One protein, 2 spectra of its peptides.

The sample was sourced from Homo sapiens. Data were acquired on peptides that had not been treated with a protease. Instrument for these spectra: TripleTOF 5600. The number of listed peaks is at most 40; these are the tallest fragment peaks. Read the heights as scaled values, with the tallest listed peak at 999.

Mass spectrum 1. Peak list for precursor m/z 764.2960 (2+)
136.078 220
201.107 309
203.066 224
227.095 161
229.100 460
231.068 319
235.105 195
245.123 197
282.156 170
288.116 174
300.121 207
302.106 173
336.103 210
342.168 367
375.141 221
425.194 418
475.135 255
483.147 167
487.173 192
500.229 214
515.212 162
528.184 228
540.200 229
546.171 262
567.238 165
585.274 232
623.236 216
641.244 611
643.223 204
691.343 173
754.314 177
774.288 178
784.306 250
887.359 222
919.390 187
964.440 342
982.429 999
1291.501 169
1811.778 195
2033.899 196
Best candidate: DDEDAPMITGFSDD [99%]
Identified fragments:
336.103  y3
540.200  y5
641.244  y6
754.314  y7
982.429  y9
231.068  b2
475.135  b4
546.171  b5
643.223  b6
774.288  b7
887.359  b8
623.236  y6-H2O
964.440  y9-H2O
203.066  a2
201.107  PM-CO internal
229.100  PM internal

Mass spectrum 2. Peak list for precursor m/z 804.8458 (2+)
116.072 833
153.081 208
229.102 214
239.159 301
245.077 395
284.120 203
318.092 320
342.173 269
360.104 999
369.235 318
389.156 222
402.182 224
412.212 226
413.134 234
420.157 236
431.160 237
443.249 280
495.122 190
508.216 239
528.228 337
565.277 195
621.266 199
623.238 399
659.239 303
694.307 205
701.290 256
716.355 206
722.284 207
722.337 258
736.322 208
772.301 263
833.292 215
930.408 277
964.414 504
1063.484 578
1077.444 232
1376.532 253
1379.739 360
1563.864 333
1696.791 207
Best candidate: DEDAPMITGFSDDVP [99%]
Identified fragments:
116.072  y1
736.322  y7
245.077  b2
360.104  b3
659.239  b6
772.301  b7
930.408  b9
1077.444  b10
1063.484  y10-H2O
413.134  b4-H2O
1376.532  b13-H2O
284.120  DAP internal
318.092  SDD internal

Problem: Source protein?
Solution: Sortilin-related receptor (SORL1, Q92673).